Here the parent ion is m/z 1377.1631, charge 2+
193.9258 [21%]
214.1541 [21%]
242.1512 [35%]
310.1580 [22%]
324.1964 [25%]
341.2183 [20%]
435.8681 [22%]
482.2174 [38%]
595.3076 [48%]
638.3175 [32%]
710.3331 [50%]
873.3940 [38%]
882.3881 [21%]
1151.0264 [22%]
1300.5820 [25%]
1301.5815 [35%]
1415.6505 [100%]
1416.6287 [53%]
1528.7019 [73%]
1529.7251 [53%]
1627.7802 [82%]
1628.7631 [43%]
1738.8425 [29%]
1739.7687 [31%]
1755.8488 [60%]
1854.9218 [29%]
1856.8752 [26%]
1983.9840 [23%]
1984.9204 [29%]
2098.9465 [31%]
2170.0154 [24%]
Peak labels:
y3 +C[Carbamidomethyl]FR	482.22
y4 +I	595.31
y5 +D	710.33
y6 +Y	873.39
y10	1300.58
y11 +D	1415.65
y12 +I	1528.70
y13 +V	1627.78
y14 +Q	1755.85
y15 +V	1854.92
y16 +E	1983.98
y17 +D	2098.95
y18 +A	2170.02
b2 +QL	242.15
b3 +V	341.22
y14-NH3	1738.84
b3-NH3	324.20
b6-NH3	638.32
b8-NH3	882.39
a2	214.15
y10 M+1	1301.58
Likeliest peptide: QLVENADEVQVIDNEALYDIC[Carbamidomethyl]FR, 99%
Molecular formula: C119H185N31O42S
Error: +3.7 ppm
Intensity explained: 72%
Bonds covered: 15 of 22
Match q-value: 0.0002
Precursor neutral mass: 2752.312 Da

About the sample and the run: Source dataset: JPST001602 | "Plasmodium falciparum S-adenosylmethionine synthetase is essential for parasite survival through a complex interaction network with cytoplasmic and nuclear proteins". Sample details: organism: Plasmodium falciparum; strain: NF54; extract: streptavidin pull-down of biotinylated proteins; method: nanoLC-MS/MS Orbitrap Exploris 480 DDA positive mode. Cleaved with trypsin. The data were collected using HCD fragmentation.